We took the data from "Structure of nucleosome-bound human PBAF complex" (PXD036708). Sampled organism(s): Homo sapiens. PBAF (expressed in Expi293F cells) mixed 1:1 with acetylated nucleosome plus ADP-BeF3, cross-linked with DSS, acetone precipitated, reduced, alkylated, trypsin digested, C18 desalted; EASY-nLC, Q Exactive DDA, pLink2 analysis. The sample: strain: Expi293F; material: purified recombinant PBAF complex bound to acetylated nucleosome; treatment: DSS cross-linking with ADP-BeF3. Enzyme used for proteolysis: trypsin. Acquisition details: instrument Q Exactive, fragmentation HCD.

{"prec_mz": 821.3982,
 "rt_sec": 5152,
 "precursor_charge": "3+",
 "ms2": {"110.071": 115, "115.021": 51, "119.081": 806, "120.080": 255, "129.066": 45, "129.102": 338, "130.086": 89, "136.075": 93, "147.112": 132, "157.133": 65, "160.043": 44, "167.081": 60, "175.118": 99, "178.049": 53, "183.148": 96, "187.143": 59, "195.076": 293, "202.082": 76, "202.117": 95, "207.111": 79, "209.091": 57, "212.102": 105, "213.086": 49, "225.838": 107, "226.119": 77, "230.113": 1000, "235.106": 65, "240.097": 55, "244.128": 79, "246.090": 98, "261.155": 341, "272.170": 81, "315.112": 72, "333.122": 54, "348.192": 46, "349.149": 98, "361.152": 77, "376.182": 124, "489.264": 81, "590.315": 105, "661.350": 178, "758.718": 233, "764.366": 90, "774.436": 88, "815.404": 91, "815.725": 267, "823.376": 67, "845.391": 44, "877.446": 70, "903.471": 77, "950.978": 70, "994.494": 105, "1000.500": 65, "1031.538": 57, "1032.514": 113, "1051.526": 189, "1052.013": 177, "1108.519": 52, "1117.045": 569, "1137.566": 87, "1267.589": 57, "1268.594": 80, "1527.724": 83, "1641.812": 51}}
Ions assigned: no assignments
Shortlist: no peptide assigned
Measured neutral mass: 2461.173 Da